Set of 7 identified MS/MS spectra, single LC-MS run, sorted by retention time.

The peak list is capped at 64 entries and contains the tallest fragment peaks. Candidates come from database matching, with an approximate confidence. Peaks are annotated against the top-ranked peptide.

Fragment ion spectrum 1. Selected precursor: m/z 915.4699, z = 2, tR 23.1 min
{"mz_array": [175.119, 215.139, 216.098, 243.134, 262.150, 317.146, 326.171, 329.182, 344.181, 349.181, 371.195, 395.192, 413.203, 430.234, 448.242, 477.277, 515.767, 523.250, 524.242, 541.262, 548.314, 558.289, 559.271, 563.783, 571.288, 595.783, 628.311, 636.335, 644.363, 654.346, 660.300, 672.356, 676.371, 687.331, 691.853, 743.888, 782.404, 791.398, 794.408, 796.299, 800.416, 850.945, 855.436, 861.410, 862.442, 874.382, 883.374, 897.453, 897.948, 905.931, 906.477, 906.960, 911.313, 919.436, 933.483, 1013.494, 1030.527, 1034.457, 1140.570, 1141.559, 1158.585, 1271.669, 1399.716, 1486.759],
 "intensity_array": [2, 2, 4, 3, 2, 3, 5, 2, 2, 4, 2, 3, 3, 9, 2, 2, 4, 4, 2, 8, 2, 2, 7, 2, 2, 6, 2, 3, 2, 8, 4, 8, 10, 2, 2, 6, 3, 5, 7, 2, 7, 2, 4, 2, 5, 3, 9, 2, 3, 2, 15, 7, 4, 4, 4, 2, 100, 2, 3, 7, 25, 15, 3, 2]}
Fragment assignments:
m/z 1030.53: y10
m/z 1158.59: y11
m/z 1271.67: y12
m/z 676.37: y6
m/z 541.26: b5-H2O
m/z 672.36: b6
m/z 654.35: b6-H2O
m/z 1141.56: y11-NH3
m/z 906.96: p-NH3(2+)
m/z 794.41: y15(2+)
m/z 800.42: b7
m/z 559.27: b5
m/z 743.89: y14(2+)
m/z 791.40: y7
m/z 862.44: y8
m/z 326.17: b3-H2O
m/z 349.18: y3
m/z 933.48: y9
m/z 515.77: y10(2+)
m/z 216.10: int. SQ
m/z 317.15: int. TSQ
m/z 1399.72: y13
m/z 636.34: y12(2+)
m/z 243.13: b2
m/z 413.20: b4-H2O
m/z 1140.57: y11-H2O
m/z 782.40: b7-H2O
m/z 1486.76: y14
m/z 477.28: y4
m/z 215.14: a2
m/z 644.36: a6
m/z 850.95: y16(2+)
m/z 691.85: y13-NH3(2+)
m/z 344.18: b3
m/z 571.29: y11-NH3(2+)
m/z 329.18: int. SQL
m/z 175.12: y1
m/z 1013.49: y10-NH3
m/z 548.31: y5
m/z 262.15: y2
Best candidate: ELTSQLQPAADQAKSSR, 0.99
PTMs: none | Precursor error: -1.5 ppm | Explained intensity: 77% | Stretches of unproven order: none

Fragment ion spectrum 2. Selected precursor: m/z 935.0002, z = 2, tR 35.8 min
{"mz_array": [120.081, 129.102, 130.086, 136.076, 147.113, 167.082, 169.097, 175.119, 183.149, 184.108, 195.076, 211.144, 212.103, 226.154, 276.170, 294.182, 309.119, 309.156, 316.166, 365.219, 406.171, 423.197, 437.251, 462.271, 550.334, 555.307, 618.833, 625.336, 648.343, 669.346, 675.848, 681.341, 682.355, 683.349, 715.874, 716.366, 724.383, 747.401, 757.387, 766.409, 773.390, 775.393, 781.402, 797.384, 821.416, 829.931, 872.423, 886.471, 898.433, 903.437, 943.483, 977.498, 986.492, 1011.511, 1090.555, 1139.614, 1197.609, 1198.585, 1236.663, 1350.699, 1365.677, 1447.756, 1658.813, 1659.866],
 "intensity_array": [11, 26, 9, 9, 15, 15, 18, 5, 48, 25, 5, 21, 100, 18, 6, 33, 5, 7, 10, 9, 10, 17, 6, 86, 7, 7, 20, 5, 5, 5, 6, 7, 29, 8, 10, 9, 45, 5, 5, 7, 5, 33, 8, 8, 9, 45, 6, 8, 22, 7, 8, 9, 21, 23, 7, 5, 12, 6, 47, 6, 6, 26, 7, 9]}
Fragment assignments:
m/z 212.10: int. PN
m/z 462.27: y4
m/z 183.15: a2
m/z 1236.66: y11
m/z 829.93: y15(2+)
m/z 724.38: y13(2+)
m/z 294.18: y2
m/z 682.36: y6
m/z 129.10: y1-H2O
m/z 1447.76: y13
m/z 184.11: int. PN-CO
m/z 1011.51: y9
m/z 898.43: y8
m/z 211.14: b2
m/z 618.83: y11(2+)
m/z 226.15: int. PK
m/z 169.10: int. PA
m/z 423.20: int. PNPN
m/z 147.11: y1
m/z 120.08: immonium F
m/z 715.87: y13-NH3(2+)
m/z 316.17: int. PAF
m/z 136.08: immonium Y
m/z 821.42: y15-NH3(2+)
m/z 365.22: y3
m/z 130.09: y1-NH3
m/z 797.38: y7
m/z 886.47: y16(2+)
m/z 781.40: y14(2+)
m/z 309.16: int. PNP
m/z 550.33: int. PNPKL
m/z 276.17: y2-H2O
m/z 437.25: int. PNPK
m/z 1350.70: y12
m/z 675.85: y12(2+)
m/z 648.34: int. PNPNPK
m/z 625.34: y5
m/z 1139.61: y10
Best candidate: PIPNPNPKLTDGYPAFK, 0.99
PTMs: none | Precursor error: +1.4 ppm | Explained intensity: 78% | Stretches of unproven order: none

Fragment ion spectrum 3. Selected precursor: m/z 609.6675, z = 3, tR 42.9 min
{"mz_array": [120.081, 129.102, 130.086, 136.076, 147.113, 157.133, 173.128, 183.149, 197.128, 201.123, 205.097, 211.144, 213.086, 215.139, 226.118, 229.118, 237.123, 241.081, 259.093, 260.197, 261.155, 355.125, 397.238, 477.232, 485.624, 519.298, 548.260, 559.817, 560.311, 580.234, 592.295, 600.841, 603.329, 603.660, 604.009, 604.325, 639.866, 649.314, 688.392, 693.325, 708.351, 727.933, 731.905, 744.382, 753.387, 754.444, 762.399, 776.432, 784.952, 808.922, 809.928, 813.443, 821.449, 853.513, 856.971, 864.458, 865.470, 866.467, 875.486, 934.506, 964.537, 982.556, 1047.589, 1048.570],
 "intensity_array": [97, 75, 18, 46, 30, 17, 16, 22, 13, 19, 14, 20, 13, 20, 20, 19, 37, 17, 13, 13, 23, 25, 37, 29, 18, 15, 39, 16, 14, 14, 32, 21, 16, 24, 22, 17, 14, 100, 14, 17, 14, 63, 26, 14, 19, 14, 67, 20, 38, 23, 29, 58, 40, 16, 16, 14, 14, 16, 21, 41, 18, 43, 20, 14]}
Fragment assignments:
m/z 649.31: y7
m/z 129.10: y1-H2O
m/z 762.40: y8
m/z 727.93: y14(2+)
m/z 934.51: b8-H2O
m/z 784.95: y15(2+)
m/z 147.11: y1
m/z 477.23: y5
m/z 355.13: b3-H2O
m/z 603.66: p-H2O(3+)
m/z 261.16: y3
m/z 875.49: y9
m/z 1047.59: b9-H2O
m/z 776.43: y15-NH3(2+)
m/z 485.62: y14(3+)
m/z 130.09: y1-NH3
m/z 693.33: b6-H2O
m/z 241.08: b2-H2O
m/z 580.23: b5-H2O
m/z 1048.57: b9-NH3
m/z 744.38: y8-H2O
m/z 259.09: b2
Best candidate: EENPQLKLLLTATDGGK, 0.99
PTMs: none | Precursor error: +1.2 ppm | Explained intensity: 41% | Stretches of unproven order: P4-L8, T11-A12, T13-D14

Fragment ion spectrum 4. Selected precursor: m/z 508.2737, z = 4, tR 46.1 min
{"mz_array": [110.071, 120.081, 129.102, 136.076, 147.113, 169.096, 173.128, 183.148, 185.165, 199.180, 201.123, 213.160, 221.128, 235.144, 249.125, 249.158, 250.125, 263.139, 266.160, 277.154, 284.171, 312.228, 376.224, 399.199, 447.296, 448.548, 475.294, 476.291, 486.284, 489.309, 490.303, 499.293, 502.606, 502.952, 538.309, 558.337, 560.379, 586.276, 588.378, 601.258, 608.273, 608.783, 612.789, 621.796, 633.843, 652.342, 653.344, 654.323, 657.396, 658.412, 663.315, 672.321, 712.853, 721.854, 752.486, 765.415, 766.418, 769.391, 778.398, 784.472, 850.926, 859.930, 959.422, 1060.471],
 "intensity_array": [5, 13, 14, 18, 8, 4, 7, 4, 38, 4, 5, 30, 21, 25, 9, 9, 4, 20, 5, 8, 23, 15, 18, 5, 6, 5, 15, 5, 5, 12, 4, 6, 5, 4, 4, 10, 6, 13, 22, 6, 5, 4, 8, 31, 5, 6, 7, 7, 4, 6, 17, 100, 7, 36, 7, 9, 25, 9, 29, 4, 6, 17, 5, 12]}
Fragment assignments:
m/z 672.32: y11(2+)
m/z 185.17: a2
m/z 721.85: y12(2+)
m/z 621.80: y10(2+)
m/z 213.16: b2
m/z 778.40: y13(2+)
m/z 235.14: int. VY-CO
m/z 284.17: y2
m/z 588.38: b5
m/z 263.14: int. VY
m/z 376.22: int. LVY
m/z 136.08: immonium Y
m/z 859.93: y14(2+)
m/z 663.32: y11-H2O(2+)
m/z 312.23: b3
m/z 475.29: b4
m/z 129.10: y1-H2O
m/z 586.28: y9(2+)
m/z 489.31: int. LVYL
m/z 249.16: int. YL-CO
m/z 769.39: y13-H2O(2+)
m/z 147.11: y1
m/z 612.79: y10-H2O(2+)
m/z 277.15: int. YL
m/z 173.13: int. VT-CO
m/z 712.85: y12-H2O(2+)
m/z 850.93: y14-H2O(2+)
m/z 601.26: y5
m/z 447.30: a4
m/z 560.38: a5
m/z 266.16: y2-H2O
m/z 201.12: int. VT
m/z 448.55: y11(3+)
m/z 110.07: immonium H
m/z 399.20: y3
Best candidate: VLVYLVTAERVWSDDHK, 0.99
PTMs: none | Precursor error: +1.2 ppm | Explained intensity: 74% | Stretches of unproven order: V1-L2, E9-W12, S13-D14

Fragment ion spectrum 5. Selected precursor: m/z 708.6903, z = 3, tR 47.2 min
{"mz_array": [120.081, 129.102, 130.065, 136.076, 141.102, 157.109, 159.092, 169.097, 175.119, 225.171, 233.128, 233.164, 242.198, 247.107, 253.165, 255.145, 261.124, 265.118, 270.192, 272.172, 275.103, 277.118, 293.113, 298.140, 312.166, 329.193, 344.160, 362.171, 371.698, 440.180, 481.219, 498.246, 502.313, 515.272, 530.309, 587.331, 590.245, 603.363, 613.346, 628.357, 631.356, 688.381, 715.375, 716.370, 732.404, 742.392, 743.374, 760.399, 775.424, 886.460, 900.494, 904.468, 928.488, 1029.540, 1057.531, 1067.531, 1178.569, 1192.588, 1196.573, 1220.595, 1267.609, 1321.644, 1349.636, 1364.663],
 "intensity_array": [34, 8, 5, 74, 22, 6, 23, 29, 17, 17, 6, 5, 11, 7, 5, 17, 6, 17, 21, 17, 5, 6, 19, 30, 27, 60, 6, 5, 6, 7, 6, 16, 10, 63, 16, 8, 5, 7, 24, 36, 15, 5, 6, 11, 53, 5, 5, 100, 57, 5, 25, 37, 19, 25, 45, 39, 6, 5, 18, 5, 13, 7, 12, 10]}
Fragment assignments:
m/z 760.40: b6
m/z 136.08: immonium Y
m/z 515.27: y4
m/z 329.19: y3
m/z 775.42: y6
m/z 732.40: a6
m/z 1057.53: b9
m/z 1067.53: y8
m/z 904.47: y7
m/z 628.36: y5
m/z 120.08: immonium F
m/z 298.14: int. EPA
m/z 169.10: int. PA
m/z 312.17: y3-NH3
m/z 1029.54: a9
m/z 900.49: a8
m/z 613.35: b5-H2O
m/z 159.09: immonium W
m/z 141.10: int. PA-CO
m/z 270.19: b2
m/z 293.11: int. EY
m/z 928.49: b8
m/z 1196.57: y9
m/z 272.17: y2
m/z 255.15: y2-NH3
m/z 175.12: y1
m/z 265.12: int. YT
m/z 498.25: y4-NH3
m/z 530.31: b4
m/z 631.36: b5
m/z 1267.61: y10
m/z 1349.64: b11
m/z 242.20: a2
m/z 1364.66: y11
m/z 502.31: a4
m/z 247.11: int. YT-H2O
m/z 1321.64: a11
m/z 440.18: int. YEF
m/z 603.36: a5
m/z 1178.57: y9-H2O
m/z 157.11: y1-H2O
m/z 371.70: b6-H2O(2+)
m/z 344.16: int. PYT-H2O
m/z 277.12: int. EF
m/z 261.12: int. PY
m/z 233.13: int. PY-CO
m/z 253.17: b2-NH3
m/z 275.10: int. EY-H2O
m/z 743.37: b6-NH3
m/z 886.46: y7-H2O
m/z 362.17: int. PYT
m/z 1220.60: b10
m/z 742.39: b6-H2O
m/z 590.25: int. PAEYE
Best candidate: RIPYTEPAEYEFLWGPR, 0.99
PTMs: none | Precursor error: +0.7 ppm | Explained intensity: 94% | Stretches of unproven order: R1-I2, P3-Y4

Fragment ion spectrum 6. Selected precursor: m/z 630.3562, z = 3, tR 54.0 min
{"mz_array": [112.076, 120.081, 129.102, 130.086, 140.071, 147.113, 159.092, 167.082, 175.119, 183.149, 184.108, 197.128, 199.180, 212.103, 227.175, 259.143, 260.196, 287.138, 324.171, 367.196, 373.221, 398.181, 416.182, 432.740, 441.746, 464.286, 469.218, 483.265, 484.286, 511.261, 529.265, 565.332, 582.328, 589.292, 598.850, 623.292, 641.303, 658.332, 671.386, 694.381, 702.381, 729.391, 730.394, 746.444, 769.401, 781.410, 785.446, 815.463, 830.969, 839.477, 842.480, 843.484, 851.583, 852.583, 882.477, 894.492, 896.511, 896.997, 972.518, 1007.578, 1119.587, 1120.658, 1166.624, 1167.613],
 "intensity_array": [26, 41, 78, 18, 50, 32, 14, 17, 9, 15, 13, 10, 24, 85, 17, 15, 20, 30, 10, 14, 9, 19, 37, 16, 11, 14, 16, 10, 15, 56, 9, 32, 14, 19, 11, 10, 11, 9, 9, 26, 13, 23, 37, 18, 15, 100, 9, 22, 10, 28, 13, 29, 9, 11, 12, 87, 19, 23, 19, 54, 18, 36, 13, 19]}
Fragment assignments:
m/z 781.41: y7
m/z 894.49: y8
m/z 212.10: b2
m/z 129.10: y1-H2O
m/z 1007.58: y9
m/z 120.08: immonium F
m/z 1120.66: y10
m/z 147.11: y1
m/z 565.33: y5
m/z 839.48: y15(2+)
m/z 694.38: y6
m/z 199.18: int. LL-CO
m/z 260.20: y2
m/z 398.18: b3
m/z 896.51: y16(2+)
m/z 746.44: y14(2+)
m/z 130.09: y1-NH3
m/z 227.18: int. LL
m/z 469.22: b4
m/z 432.74: b8-H2O(2+)
m/z 769.40: b7
m/z 464.29: y4
m/z 159.09: immonium W
m/z 184.11: a2
m/z 882.48: b8
m/z 441.75: b8(2+)
m/z 641.30: b6
m/z 623.29: b6-H2O
m/z 830.97: y15-NH3(2+)
Best candidate: PNWATAKLLLSETGFLK, 0.99
PTMs: none | Precursor error: +0.5 ppm | Explained intensity: 57% | Stretches of unproven order: T5-A6, G14-F15

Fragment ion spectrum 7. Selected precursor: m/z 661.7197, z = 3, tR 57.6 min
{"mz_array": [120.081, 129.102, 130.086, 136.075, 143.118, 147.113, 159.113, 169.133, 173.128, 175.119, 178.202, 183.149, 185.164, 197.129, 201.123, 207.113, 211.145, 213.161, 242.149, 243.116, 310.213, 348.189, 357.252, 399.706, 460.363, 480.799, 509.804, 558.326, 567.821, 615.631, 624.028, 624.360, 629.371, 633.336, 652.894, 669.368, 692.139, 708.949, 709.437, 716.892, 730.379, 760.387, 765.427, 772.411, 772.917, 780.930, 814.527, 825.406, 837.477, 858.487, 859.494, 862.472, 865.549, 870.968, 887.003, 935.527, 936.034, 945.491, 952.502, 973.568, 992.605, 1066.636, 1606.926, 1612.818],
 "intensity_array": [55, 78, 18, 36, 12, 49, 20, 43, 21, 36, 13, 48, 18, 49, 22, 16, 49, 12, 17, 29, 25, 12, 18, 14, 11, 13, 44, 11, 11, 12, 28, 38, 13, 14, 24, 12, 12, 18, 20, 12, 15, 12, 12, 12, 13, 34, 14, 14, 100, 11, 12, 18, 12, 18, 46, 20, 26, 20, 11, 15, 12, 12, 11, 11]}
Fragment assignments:
m/z 837.48: y14(2+)
m/z 129.10: y1-H2O
m/z 120.08: immonium F
m/z 211.15: b2
m/z 147.11: y1
m/z 183.15: a2
m/z 887.00: y15(2+)
m/z 509.80: y9(2+)
m/z 624.36: y16(3+) iso1
m/z 780.93: y13(2+)
m/z 624.03: y16(3+)
m/z 936.03: y16(2+) iso1
m/z 310.21: b3
m/z 935.53: y16(2+)
m/z 862.47: b15(2+)
m/z 130.09: y1-NH3
m/z 357.25: y3
m/z 772.92: y13-NH3(2+) iso1
m/z 716.89: y12(2+)
m/z 772.41: y13-NH3(2+)
Best candidate: LPVIQLWDLRFASSPLK, 0.99
PTMs: none | Precursor error: +1.0 ppm | Explained intensity: 49% | Stretches of unproven order: L6-D8, L9-S14

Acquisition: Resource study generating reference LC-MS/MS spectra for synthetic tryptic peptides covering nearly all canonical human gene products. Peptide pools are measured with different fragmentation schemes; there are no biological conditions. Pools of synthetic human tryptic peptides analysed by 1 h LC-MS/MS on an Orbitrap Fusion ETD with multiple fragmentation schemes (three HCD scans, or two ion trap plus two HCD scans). The sample: run type: standard. Ion dissociation was performed by HCD. Origin: chemical peptide synthesis.